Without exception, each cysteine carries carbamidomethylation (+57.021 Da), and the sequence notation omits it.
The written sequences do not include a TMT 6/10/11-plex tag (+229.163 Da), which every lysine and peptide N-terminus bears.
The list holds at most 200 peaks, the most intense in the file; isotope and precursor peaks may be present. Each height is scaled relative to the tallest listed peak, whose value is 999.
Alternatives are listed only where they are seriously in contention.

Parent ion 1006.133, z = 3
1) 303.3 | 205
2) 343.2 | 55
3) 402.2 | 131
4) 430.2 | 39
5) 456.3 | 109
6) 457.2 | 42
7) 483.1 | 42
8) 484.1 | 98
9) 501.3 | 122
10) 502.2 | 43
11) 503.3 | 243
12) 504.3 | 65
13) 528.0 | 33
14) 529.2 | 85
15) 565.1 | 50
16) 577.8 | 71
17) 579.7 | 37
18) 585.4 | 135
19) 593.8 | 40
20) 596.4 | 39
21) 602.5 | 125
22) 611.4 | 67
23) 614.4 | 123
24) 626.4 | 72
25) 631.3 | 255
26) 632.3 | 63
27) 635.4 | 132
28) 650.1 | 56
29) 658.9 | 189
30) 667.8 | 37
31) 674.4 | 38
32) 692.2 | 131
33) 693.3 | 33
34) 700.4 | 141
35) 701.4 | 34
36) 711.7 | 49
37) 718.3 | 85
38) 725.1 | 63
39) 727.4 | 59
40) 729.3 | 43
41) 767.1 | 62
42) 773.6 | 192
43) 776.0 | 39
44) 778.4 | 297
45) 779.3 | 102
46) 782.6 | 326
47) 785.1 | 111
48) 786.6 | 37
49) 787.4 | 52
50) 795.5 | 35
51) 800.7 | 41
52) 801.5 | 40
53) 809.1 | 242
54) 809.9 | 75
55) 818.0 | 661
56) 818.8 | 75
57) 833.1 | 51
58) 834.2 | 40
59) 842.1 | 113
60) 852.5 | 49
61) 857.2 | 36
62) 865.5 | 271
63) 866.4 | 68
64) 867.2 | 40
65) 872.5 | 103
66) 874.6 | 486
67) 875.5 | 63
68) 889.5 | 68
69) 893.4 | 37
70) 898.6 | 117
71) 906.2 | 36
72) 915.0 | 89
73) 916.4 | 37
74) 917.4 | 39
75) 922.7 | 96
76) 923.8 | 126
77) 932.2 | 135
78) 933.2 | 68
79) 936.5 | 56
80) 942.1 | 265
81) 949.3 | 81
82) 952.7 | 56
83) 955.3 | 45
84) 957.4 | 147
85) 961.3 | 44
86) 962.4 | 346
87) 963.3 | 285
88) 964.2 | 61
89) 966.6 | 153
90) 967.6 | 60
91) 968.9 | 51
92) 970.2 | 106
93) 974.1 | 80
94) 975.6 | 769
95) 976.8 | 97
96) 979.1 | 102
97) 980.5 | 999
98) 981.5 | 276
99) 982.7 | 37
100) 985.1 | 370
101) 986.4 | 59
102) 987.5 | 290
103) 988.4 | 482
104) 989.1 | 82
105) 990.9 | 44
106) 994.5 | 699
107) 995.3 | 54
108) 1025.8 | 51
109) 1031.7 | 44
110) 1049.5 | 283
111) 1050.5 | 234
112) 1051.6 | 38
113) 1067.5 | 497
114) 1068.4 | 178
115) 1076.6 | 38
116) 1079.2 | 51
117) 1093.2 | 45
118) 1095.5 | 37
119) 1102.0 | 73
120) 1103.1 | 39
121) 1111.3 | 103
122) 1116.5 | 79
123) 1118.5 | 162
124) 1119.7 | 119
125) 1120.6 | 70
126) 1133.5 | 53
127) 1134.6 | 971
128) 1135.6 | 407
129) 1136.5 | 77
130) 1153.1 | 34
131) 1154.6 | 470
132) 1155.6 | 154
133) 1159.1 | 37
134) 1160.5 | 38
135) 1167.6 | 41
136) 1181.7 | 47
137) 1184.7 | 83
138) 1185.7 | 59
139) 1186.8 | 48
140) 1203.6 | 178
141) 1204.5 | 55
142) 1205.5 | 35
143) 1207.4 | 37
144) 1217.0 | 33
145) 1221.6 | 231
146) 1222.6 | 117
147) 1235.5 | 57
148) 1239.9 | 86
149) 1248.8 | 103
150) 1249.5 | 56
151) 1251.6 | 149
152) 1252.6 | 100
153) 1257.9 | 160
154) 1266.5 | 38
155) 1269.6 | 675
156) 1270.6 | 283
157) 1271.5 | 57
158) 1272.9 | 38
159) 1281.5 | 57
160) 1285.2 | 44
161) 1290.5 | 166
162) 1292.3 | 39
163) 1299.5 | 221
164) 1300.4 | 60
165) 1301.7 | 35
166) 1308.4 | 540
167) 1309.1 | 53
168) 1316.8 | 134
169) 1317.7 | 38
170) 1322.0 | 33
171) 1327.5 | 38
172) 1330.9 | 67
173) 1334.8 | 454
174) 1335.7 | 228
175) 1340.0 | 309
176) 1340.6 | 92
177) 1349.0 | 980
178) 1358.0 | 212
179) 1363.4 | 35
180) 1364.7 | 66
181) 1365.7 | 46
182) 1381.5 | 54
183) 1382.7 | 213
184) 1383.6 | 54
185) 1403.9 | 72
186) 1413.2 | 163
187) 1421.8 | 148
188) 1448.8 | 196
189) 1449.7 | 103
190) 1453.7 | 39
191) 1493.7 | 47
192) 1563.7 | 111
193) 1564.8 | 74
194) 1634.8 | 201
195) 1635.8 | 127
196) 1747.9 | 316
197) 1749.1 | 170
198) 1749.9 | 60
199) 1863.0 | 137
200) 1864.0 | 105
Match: LLEDGDDFSLNDALDSSN[Deamidated]SM[Oxidation]QTVQR (95%)
Modifications: deamidation on N18 and oxidation on M20
Formula: C121[13C]4H199N32[15N]O51S
Monoisotopic mass: 3015.3818 Da
Share of listed intensity explained: 56%
Cleavages seen: 23 of 24
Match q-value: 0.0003
Precursor neutral mass: 3015.377 Da
Peak annotations:
* 303.3 = y2
* 343.2 = b1
* 402.2 = y3
* 456.3 = b2
* 457.2 = b2 isotope
* 503.3 = y4
* 504.3 = y4 isotope
* 585.4 = b3
* 614.4 = y5-NH3
* 631.3 = y5
* 632.3 = y5 isotope
* 635.4 = y11++
* 700.4 = b4
* 701.4 = b4 isotope
* 727.4 = y13++
* 773.6 = b12-H2O++
* 778.4 = y6
* 779.3 = y6 isotope
* 782.6 = b12++
* 785.1 = y14++
* 809.1 = b13-H2O++
* 818.0 = b13++
* 842.1 = y15++
* 865.5 = y7
* 866.4 = y7 isotope
* 872.5 = b6
* 874.6 = b14++
* 898.6 = y16++
* 932.2 = b15++
* 942.1 = y17++
* 966.6 = b16-H2O++
* 975.6 = b16++
* 980.5 = y8
* 981.5 = y8 isotope
* 987.5 = b7
* 1067.5 = y9
* 1068.4 = y9 isotope
* 1134.6 = b8
* 1135.6 = b8 isotope
* 1154.6 = y10
* 1155.6 = y10 isotope
* 1159.1 = y21++
* 1184.7 = b20-H2O++
* 1203.6 = b9-H2O
* 1204.5 = b9-H2O isotope
* 1221.6 = b9
* 1222.6 = b9 isotope
* 1248.8 = b21-H2O++
* 1257.9 = b21++
* 1269.6 = y11
* 1270.6 = y11 isotope
* 1308.4 = b22++
* 1334.8 = b10
* 1335.7 = b10 isotope
* 1382.7 = y12
* 1383.6 = y12 isotope
* 1421.8 = b24++
* 1448.8 = b11
* 1449.7 = b11 isotope
* 1453.7 = y13
* 1563.7 = b12
* 1564.8 = b12 isotope
* 1634.8 = b13
* 1635.8 = b13 isotope
* 1747.9 = b14
* 1749.1 = b14 isotope
* 1863.0 = b15
* 1864.0 = b15 isotope

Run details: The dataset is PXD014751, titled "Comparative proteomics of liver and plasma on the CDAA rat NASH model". Organism(s): Rattus norvegicus. Sample conditions: strain: Han Wistar (RjHan:WI); time: 12 weeks on diet; diet: CDAA and CSAA animals mixed in one TMT plex. The proteins had been digested by trypsin. The peptide ions were fragmented by CID; the mass spectrometer was Orbitrap Fusion Lumos. Low-resolution MS/MS; allow 0.5 m/z on fragment masses.